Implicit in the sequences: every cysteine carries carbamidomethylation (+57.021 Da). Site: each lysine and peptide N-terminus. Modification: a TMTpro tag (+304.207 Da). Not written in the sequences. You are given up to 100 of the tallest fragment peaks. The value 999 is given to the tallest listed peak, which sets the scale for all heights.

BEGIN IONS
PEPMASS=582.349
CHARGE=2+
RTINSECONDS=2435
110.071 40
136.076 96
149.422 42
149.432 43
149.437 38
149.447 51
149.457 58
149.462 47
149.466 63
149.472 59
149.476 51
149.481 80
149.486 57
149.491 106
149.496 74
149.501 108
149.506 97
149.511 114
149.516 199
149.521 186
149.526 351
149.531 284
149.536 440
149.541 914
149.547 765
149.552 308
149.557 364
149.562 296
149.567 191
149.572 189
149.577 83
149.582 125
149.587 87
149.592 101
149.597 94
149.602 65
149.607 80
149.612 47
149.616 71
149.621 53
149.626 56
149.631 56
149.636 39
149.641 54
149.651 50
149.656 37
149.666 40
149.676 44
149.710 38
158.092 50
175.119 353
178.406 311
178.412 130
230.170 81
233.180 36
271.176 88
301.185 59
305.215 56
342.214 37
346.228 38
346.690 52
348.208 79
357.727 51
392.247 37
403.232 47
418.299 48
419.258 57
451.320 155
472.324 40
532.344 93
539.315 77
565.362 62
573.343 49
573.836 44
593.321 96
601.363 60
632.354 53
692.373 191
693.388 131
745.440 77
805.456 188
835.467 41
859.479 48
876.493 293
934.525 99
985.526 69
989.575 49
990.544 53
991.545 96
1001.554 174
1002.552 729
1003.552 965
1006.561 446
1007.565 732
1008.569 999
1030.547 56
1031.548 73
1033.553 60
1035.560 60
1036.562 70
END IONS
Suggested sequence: NLCLALR, 90%
Molecular formula: C44[13C]7H91N13[15N]2O13S
Explained intensity: 11%
Backbone bonds with an ion: 6 of 6
Species: Homo sapiens
Neutral mass: 1162.683 Da
Order not fixed by the main ion series: none
Annotation: 158.09: y1-NH3 | 175.12: y1 | 271.18: y2-NH3 | 305.22: cleaved tag | 342.21: y3-NH3 | 419.26: b1 | 472.32: y4 | 532.34: b2 | 573.34: precursor-H2O++ | 573.84: precursor-NH3++ | 632.35: y5 | 692.37: b3 | 745.44: y6 | 805.46: b4 | 876.49: b5 | 989.58: b6

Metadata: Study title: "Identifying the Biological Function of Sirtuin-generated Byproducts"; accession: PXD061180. Sample species: Homo sapiens. The sample: strain: HCT116; material: cell lysate; extract: soluble fraction after 48-58 °C heat gradient; multiplexed treatments: water control, O-acetyl-ADP-ribose, ADP-ribose, nicotinamide, NAD, AMP (1 mM each). The digest was prepared with trypsin. Recorded with HCD fragmentation (instrument: Orbitrap Fusion Lumos).